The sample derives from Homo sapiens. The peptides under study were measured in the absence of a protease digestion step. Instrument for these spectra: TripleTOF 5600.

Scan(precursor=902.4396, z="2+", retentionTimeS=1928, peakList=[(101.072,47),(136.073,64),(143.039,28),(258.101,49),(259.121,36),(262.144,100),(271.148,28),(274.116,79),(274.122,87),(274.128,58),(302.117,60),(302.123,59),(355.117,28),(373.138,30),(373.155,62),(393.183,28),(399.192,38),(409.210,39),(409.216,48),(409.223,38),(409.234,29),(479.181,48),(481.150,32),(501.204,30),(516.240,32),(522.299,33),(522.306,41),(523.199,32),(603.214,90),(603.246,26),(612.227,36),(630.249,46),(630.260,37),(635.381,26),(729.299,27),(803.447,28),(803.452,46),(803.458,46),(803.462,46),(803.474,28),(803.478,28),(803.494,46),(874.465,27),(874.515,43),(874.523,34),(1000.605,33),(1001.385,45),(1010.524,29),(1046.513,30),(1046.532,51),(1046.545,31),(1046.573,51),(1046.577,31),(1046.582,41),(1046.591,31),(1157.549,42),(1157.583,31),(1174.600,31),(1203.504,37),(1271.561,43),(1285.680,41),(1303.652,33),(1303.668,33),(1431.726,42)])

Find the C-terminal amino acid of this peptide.
It is lysine (K).

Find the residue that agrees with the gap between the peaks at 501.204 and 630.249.
The peaks are 129.045 apart, matching glutamate (E) with residue mass 129.043.

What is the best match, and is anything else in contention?
DWAQEQGDAPAILFDK 99%

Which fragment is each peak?
m/z 262.144: y2 +DK
m/z 409.210: y3 +F
m/z 522.299: y4 +L
m/z 635.381: y5 +I
m/z 803.462: y7 +PA
m/z 874.515: y8 +A
m/z 1046.545: y10 +GD
m/z 1174.600: y11 +Q
m/z 1303.652: y12 +E
m/z 1431.726: y13 +Q
m/z 302.117: b2 +DW
m/z 373.155: b3 +A
m/z 501.204: b4 +Q
m/z 630.249: b5 +E
m/z 1001.385: b9
m/z 1157.583: y11-NH3
m/z 1285.680: y12-H2O
m/z 612.227: b5-H2O
m/z 274.116: a2
m/z 101.072: imm. Q

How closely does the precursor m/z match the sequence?
Since the calculated m/z is 902.4310, the error works out to +9.5 ppm.

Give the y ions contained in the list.
y2, y3, y4, y5, y7, y8, y10, y11, y12 and y13.